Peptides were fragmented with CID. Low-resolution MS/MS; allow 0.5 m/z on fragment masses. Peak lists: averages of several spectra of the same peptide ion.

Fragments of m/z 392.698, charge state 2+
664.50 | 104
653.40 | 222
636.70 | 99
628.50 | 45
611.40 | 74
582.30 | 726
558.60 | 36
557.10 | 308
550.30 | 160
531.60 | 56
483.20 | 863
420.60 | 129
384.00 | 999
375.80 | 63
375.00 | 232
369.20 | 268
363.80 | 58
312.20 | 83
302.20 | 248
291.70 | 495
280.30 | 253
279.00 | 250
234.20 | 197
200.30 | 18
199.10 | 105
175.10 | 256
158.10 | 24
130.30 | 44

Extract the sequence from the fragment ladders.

A neutral mass of 783.381 Da follows from the precursor at m/z 392.698 with charge 2+.

Series: y; read from: C-terminus; start: water plus a proton (19.018):
y2 312.20: +293.18 = a mass that would fit H + R
y3 369.20: +57.00 = G
y4 483.20: +114.00 = N
y5 582.30: +99.10 = V
y6 653.40: +71.10 = A
Taking the last y ion from MH+ leaves 130.99 = M

What the steps support is MAVNG<293.18>; they leave the rest open.

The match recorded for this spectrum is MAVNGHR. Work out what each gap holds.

Gap 293.18 -> HR (293.160)
Peptide mass: 783.381 Da (calculated).

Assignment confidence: 99%
Ion assignments: 312.20 = y2 | 369.20 = y3 | 483.20 = y4 | 582.30 = y5 | 291.70 = y5^2+ | 653.40 = y6 | 302.20 = b3 | 158.10 = y1-NH3 | 175.10 = y1 or a2 | 384.00 = parent-H2O^2+